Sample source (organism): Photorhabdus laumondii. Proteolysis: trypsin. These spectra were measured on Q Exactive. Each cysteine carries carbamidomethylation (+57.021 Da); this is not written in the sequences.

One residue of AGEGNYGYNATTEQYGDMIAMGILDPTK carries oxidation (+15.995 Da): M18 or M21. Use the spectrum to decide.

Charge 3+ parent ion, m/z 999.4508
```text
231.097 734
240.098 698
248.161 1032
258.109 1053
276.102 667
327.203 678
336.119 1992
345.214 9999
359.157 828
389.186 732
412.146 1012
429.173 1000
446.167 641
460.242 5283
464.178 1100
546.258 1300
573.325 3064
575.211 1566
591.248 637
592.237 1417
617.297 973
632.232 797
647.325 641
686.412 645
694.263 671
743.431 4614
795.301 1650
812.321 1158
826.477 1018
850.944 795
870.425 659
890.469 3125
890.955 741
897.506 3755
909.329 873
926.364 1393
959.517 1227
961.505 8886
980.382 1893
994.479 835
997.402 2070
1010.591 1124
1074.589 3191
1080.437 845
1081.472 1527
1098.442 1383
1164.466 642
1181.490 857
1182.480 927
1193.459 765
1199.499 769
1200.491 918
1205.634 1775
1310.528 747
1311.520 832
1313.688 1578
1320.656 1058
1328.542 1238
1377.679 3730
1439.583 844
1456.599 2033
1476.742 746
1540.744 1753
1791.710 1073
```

It is M21, and not M18, that fits y8 at 890.469, y9 at 961.505 and y10 at 1074.589. M21 is the site: AGEGNYGYNATTEQYGDMIAM[Oxidation]GILDPTK.

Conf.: 99%
Assigned peaks: 231.097 = internal TE, 240.098 = b3-H2O, 248.161 = y2, 258.109 = b3, 276.102 = internal AM[Oxidation]G, 327.203 = y3-H2O, 336.119 = internal YGD, 345.214 = y3, 359.157 = internal TEQ, 389.186 = internal IAM[Oxidation]G, 412.146 = b5-NH3, 429.173 = b5, 460.242 = y4, 464.178 = internal EGNY, 573.325 = y5, 575.211 = b6-NH3, 592.237 = b6, 632.232 = b7-NH3, 686.412 = y6, 743.431 = y7, 795.301 = b8-NH3, 812.321 = b8, 826.477 = y8-CH4SO, 890.469 = y8, 897.506 = y9-CH4SO, 926.364 = b9, 961.505 = y9, 980.382 = b10-NH3, 997.402 = b10, 1010.591 = y10-CH4SO, 1074.589 = y10, 1080.437 = b11-H2O, 1098.442 = b11, 1181.490 = b12-H2O, 1182.480 = b12-NH3, 1199.499 = b12, 1200.491 = b12 isotope, 1205.634 = y11, 1310.528 = b13-H2O, 1311.520 = b13-NH3, 1313.688 = y13-CH4SO, 1320.656 = y12, 1328.542 = b13, 1377.679 = y13, 1439.583 = b14-NH3, 1456.599 = b14, 1476.742 = y14-CH4SO, 1540.744 = y14, 1791.710 = b17